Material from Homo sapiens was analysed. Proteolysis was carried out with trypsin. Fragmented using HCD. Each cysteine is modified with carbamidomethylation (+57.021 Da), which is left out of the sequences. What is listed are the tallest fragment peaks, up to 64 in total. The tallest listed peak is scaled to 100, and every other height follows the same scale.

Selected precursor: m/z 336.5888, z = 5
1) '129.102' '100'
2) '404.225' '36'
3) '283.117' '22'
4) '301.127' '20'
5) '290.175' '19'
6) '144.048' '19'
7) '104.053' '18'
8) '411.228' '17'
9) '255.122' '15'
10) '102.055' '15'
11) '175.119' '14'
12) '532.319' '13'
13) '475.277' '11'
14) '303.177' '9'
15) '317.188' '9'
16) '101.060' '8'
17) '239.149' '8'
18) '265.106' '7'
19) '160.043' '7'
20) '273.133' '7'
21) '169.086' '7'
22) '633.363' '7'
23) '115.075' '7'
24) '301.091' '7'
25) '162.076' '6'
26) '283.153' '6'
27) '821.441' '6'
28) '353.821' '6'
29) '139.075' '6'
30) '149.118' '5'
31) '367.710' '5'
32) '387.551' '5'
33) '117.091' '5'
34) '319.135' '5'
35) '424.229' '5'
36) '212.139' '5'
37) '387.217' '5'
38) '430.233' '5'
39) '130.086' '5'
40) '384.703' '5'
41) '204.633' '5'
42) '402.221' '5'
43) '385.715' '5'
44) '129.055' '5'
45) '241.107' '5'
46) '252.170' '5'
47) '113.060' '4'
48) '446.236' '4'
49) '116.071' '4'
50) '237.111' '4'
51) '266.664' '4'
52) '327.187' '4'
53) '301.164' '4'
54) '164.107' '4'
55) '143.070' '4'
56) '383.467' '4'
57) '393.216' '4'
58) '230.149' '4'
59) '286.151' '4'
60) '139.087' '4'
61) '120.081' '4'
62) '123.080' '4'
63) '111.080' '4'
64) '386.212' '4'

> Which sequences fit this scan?
MKIEEVKSTTKTQR (confidence 0.99)

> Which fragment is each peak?
175.12: y1 | 303.18: y2 | 404.23: y3 | 532.32: y4 | 266.66: y4²⁺ | 633.36: y5 | 317.19: y5²⁺ | 367.71: y6²⁺ | 821.44: y7 | 411.23: y7²⁺ | 475.28: y8²⁺ | 286.15: y2-NH3 | 386.21: y3-H2O | 402.22: y7-H2O²⁺ | 102.06: immonium E | 104.05: immonium M

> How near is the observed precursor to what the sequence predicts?
Theory gives m/z 336.5889; the error is then -0.4 ppm.